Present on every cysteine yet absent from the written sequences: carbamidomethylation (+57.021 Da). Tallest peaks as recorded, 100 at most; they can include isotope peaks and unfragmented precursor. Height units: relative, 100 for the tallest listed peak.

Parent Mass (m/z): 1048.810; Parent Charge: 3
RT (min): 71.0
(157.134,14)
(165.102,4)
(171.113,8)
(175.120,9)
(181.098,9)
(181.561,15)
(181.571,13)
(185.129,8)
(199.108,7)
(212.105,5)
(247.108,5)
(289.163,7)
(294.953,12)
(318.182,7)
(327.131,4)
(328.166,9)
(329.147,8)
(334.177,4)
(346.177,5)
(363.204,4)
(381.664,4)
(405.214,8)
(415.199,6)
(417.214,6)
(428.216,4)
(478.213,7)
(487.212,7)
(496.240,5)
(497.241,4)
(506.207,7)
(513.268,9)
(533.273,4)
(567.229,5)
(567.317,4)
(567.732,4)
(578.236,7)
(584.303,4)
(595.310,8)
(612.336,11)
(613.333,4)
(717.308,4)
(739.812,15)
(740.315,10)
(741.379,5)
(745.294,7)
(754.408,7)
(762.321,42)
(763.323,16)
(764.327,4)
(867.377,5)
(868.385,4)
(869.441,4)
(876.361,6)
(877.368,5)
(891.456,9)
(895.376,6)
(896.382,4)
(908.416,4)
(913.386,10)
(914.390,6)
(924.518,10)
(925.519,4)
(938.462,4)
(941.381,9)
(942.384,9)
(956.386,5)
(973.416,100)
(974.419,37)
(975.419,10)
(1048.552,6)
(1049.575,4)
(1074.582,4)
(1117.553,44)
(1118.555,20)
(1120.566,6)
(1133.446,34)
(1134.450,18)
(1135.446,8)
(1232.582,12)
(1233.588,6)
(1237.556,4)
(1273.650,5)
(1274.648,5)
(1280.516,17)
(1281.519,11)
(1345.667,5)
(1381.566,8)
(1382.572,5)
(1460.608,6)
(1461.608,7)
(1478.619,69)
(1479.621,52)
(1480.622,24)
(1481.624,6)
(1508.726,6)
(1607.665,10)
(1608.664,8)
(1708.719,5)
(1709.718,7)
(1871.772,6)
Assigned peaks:
175.120	y1+ +R
289.163	y2+ +N
578.236	y4+ +CE
762.321	y6+ +PS
381.664	y6++
876.361	y7+ +N
973.416	y8+ +P
487.212	y8++
1133.446	y9+ +C
567.229	y9++
1280.516	y10+ +F
1381.566	y11+ +T
1478.619	y12+ +P
739.812	y12++
1607.665	y13+ +E
1708.719	y14+ +T
1871.772	y15+ +Y
185.129	b2+ +AI
513.268	b5+ +VDN
612.336	b6+ +V
741.379	b7+ +E
869.441	b8+ +Q
1273.650	b11+ +SFK[+42.0106]
745.294	y6-NH3+
956.386	y8-NH3+
478.213	y8-H2O++
1460.608	y12-H2O+
496.240	b5-NH3+
595.310	b6-NH3+
938.462	b9-H2O+
157.134	a2+
171.113	int(PT-CO)
181.098	int(PT-H2O)
199.108	int(PT)
212.105	int(PN)
318.182	int(FK[+42.0106])
328.166	int(PTF-H2O)
329.147	int(VDN)
334.177	int(K[+42.0106]Y)
346.177	int(PTF)
405.214	int(SFK[+42.0106])
428.216	int(VDNV)
506.207	int(PTFC)
533.273	int(QSFK[+42.0106])
717.308	int(PTFCPN)
497.241	b5-NH3+ iso1
567.732	y9++ iso1
740.315	y12++ iso1
763.323	y6+ iso1
764.327	y6+ iso2
877.368	y7+ iso1
974.419	y8+ iso1
975.419	y8+ iso2
1134.450	y9+ iso1
1135.446	y9+ iso2
1274.648	b11+ iso1
1281.519	y10+ iso1
1382.572	y11+ iso1
1461.608	y12-H2O+ iso1
1479.621	y12+ iso1
1480.622	y12+ iso2
1481.624	y12+ iso3
1608.664	y13+ iso1
1709.718	y14+ iso1
Proposed peptide: AIVDNVEQSFK[+42.0106]YTEPTFCPNPSCENR 99%
PTMs: acetylation on K11 | Matched intensity: 73% | Backbone bonds with an ion: 18 of 25 | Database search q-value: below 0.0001 | Protein match: DNA replication licensing factor MCM6 (MCM6, P53091) | Location: 316-341 | Precursor neutral mass: 3143.408 Da | Order taken from the database: A1-I2, V3-N5, S9-K11, P21-S22, C23-E24

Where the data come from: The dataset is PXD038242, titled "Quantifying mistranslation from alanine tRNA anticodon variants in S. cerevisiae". Sample from Saccharomyces cerevisiae. For digestion, trypsin was used. The mass spectrometer used was Orbitrap Eclipse, with HCD as the fragmentation method.